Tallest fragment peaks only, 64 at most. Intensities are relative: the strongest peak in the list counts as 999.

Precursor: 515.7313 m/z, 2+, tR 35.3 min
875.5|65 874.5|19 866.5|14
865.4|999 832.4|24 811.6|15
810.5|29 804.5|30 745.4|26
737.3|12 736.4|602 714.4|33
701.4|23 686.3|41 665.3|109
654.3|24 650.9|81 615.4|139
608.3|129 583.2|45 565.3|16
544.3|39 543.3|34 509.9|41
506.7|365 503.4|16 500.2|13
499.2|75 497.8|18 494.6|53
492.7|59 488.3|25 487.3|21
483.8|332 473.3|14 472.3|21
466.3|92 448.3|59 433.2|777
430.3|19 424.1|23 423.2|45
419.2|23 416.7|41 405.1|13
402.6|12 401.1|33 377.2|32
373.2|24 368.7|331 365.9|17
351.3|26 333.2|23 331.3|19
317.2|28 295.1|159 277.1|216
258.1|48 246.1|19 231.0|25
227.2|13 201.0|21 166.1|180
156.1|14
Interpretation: (tmt)-M(ox)AC(cam)GAEF [almost certain]
Elemental formula: C40[13C]4H68N9[15N]O14S2 | Calculated monoisotopic mass: 1029.4462 Da | Share of listed intensity explained: 50% | Backbone bonds with an ion: 6 of 6 | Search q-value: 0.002 | Protein match: Protein RCC2 (RCC2, Q9P258) | Location: 259-265 | Organism: Homo sapiens | Specificity: one end was not made by the enzyme | Stretches of unproven order: none
Assigned peaks: y_1 (166.1) | y_2-18 (277.1) | y_2 (295.1) | b_1 (377.2) | y_4 (423.2) | b_2 (448.3) | precursor-18^2 (506.7) | y_5 (583.2) | b_3 (608.3) | y_6 (654.3) | b_4 (665.3) | b_5 (736.4) | b_5+i (737.3) | b_6 (865.4) | b_6+i (866.5)

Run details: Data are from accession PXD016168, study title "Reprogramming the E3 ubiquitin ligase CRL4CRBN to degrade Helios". Sample organism: Homo sapiens. Conditions of this sample: run type: fraction series; strain: Jurkat; material: cells; health: T-cell acute lymphoblastic leukemia cell line; time: 4 hours; tmt channels: vehicle (DMSO) x3, ALV1 1 µM, ALV2 1 µM; fraction: 3. Digested with trypsin. The instrument in this experiment was Orbitrap Fusion Lumos; ions were fragmented by CID. Fragment m/z values are accurate only to about 0.5.